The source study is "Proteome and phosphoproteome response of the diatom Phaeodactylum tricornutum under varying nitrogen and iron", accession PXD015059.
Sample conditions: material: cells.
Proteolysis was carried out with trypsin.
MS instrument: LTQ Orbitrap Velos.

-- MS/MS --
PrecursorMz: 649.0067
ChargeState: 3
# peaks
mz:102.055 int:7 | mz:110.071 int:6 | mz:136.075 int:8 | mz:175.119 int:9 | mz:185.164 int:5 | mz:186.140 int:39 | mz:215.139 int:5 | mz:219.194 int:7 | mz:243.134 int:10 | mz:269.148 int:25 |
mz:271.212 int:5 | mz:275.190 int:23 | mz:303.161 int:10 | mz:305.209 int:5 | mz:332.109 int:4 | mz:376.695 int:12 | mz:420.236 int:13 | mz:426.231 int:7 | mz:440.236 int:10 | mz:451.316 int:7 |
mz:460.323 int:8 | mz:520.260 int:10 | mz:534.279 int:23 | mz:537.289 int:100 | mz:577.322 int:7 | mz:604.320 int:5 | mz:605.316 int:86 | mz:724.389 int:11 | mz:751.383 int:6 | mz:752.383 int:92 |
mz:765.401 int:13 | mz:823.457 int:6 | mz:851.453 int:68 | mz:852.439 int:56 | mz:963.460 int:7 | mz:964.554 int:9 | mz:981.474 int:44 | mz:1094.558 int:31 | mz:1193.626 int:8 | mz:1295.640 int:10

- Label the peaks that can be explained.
  175.119 [y(1) +R], 440.236 [y(4) +GHA], 537.289 [y(5) +P], 269.148 [y(5) 2+], 765.401 [y(7) +DI], 852.439 [y(8) +S], 981.474 [y(9) +E], 1094.558 [y(10) +L], 1193.626 [y(11) +V], 420.236 [b(1) +[iTRAQ8plex]-D], 534.279 [b(2) +N], 605.316 [b(3) +A], 752.383 [b(4) +F], 851.453 [b(5) +V], 1295.640 [b(9)], 520.260 [y(5)-NH3], 963.460 [y(9)-H2O], 577.322 [a(3)], 724.389 [a(4)], 823.457 [a(5)], 215.139 [int. LE-CO], 243.134 [int. LE], 332.109 [int. ESD], 102.055 [Imm-E], 110.071 [Imm-H]

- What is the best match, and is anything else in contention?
  - [iTRAQ8plex]-DNAFVLESDIPGHAR | firm, 99%